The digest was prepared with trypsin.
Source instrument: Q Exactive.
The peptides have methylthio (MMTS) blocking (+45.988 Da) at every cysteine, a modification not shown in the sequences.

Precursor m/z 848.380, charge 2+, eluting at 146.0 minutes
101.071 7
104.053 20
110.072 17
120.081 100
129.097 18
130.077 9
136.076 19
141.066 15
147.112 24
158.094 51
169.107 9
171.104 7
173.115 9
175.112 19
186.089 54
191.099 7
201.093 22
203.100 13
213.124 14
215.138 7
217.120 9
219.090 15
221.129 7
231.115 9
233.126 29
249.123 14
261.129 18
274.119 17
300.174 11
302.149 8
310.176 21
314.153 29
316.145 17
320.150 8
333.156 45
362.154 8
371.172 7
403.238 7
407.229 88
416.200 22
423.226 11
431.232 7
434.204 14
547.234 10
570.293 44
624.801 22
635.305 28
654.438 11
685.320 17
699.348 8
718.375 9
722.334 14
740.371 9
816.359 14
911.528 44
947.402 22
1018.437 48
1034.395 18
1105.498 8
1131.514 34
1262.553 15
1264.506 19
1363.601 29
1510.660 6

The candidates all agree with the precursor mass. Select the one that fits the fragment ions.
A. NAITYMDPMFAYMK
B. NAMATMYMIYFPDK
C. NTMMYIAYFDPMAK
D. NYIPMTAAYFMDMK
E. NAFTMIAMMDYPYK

It is E, NAFTMIAMMDYPYK. Matched b and y ions stand at 3 for A, 3 for B, 1 for C, 1 for D and 15 for E.

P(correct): 99%
Peak annotations: 104.05 imm. M | 120.08 imm. F | 136.08 imm. Y | 147.11 y1 | 158.09 a2 | 186.09 b2 | 221.13 int FT-CO | 249.12 int FT | 310.18 y2 | 333.16 b3 | 407.23 y3 | 416.20 b4-H2O | 434.20 b4 | 547.23 b5-H2O | 570.29 y4 | 685.32 y5 | 816.36 y6 | 947.40 y7 | 1018.44 y8 | 1131.51 y9 | 1262.55 y10 | 1363.60 y11 | 1510.66 y12